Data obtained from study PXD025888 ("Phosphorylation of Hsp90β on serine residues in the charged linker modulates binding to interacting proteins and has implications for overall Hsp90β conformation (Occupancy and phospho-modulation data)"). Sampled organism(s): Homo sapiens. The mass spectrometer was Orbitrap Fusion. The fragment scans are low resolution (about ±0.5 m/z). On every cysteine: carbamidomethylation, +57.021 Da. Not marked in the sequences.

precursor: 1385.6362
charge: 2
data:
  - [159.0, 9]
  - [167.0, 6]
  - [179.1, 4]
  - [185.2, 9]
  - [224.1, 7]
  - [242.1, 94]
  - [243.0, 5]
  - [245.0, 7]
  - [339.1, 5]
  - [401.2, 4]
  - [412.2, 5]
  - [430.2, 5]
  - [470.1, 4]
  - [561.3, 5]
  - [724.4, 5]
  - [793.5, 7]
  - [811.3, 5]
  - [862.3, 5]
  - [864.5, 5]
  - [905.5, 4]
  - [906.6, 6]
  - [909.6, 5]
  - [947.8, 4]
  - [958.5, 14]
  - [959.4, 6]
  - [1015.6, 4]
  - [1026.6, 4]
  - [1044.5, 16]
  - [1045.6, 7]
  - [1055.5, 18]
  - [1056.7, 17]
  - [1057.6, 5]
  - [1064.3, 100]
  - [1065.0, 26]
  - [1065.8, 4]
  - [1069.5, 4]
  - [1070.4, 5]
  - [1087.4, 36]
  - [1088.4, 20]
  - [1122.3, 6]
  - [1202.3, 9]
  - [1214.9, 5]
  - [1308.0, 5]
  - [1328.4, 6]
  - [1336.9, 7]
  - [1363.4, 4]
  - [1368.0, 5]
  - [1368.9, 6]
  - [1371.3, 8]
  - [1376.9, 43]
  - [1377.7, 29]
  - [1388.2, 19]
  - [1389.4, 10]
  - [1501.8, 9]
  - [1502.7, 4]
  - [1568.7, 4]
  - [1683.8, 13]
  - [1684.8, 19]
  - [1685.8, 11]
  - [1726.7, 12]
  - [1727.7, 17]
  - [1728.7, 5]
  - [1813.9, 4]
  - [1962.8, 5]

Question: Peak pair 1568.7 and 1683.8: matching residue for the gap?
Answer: It works out to 115.1, which fits aspartate (D) (residue mass 115.0).

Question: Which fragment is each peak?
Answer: 159.0 Imm-W; 167.0 y(1)-18; 185.2 y(1); 224.1 y(2)-18; 242.1 y(2); 339.1 y(3)-18; 412.2 b(4)-18; 430.2 b(4); 561.3 y(5); 724.4 y(6); 793.5 y(7)-18; 811.3 y(7); 958.5 y(8); 959.4 y(8) 13C; 1026.6 b(9)-18; 1044.5 b(9); 1045.6 b(9) 13C; 1055.5 y(18)-18^2 or y(18)-17^2; 1064.3 y(18)^2; 1069.5 y(9)-18; 1070.4 y(9)-17; 1087.4 y(9); 1088.4 y(9) 13C; 1202.3 y(10); 1376.9 p-18^2; 1501.8 y(13); 1502.7 y(13) 13C; 1568.7 b(14); 1683.8 b(15); 1726.7 y(15); 1962.8 y(17)-17

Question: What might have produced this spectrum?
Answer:
  VGWSVDFSR[+10.0083]PQLGEDEFSYGFDGR[+10.0083], 0.99

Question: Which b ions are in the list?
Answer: b4, b9, b14 and b15.

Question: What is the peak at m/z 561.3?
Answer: The signal at m/z 561.3 is annotated y(5): the last 5 residues (GFDGR), charge 1+.

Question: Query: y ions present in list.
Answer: y1, y2, y5, y6, y7, y8, y9, y10, y13, y15 and y18.